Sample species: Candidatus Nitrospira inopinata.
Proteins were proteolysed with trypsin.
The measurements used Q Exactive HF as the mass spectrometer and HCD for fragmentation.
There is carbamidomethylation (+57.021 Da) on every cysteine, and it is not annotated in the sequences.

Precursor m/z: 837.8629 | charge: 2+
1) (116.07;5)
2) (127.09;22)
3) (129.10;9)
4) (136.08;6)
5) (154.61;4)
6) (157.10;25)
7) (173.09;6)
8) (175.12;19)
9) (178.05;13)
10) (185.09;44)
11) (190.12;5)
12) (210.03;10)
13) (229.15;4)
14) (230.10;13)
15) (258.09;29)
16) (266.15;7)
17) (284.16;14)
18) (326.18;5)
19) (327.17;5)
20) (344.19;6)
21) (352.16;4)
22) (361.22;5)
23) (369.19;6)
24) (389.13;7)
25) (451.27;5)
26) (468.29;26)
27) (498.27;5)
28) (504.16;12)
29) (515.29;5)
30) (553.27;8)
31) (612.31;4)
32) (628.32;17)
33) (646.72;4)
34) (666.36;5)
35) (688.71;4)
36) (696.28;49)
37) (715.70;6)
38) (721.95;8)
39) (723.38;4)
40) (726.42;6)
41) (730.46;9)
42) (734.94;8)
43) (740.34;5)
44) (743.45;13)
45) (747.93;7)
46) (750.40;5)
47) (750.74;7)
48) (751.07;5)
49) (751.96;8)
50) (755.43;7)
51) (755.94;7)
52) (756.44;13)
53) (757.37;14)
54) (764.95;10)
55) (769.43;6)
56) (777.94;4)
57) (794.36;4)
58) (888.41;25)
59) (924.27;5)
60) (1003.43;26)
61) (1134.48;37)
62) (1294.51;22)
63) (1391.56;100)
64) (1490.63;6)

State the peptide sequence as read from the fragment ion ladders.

With m/z 837.8629 and charge 2+, the precursor has a neutral mass of 1673.711 Da.

y series, C-terminal end first, starting from the mass of water plus a proton (19.018):
y1 175.12: +156.10 = R
y(n) 468.29: +293.17 = a mass that would fit H + R
y(n) 628.32: +160.03 = C(+57.02)
y(n) 757.37: +129.05 = E
y(n) 888.41: +131.04 = M
y(n) 1003.43: +115.02 = D
y(n) 1134.48: +131.05 = M
y(n) 1294.51: +160.03 = C(+57.02)
y(n) 1391.56: +97.05 = P
y(n) 1490.63: +99.07 = V
Remainder from the last y ion to MH+: 184.09 = a mass that would fit P + S

b series from the N-terminal end, starting value H+ (1.007):
b2 185.09: +184.08 = a mass that would fit P + S
b3 284.16: +99.07 = V

These singly charged ions give only part of the sequence: <gap 184.08>VPCMDMEC<gap 293.17>R.

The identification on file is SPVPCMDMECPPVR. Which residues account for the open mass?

- SP: calculated 184.085, observed 184.08
- PPV: calculated 293.174, observed 293.17
Total: 1673.703 Da calculated, 1673.711 Da from the precursor.

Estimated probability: 0.99
Assigned peaks:
  1391.56 y11
  696.28 y11 2+
  185.09 b2
  1134.48 y9
  258.09 internal-PC
  1003.43 y8
  468.29 y4
  888.41 y7
  157.10 a2
  1294.51 y10
  175.12 y1
  628.32 y5
  757.37 y6
  284.16 b3
  230.10 internal-PC-CO
  504.16 internal-PCMD
  266.15 b3-H2O
  389.13 internal-PCM
  1490.63 y12
  451.27 y4-NH3
  740.34 y6-NH3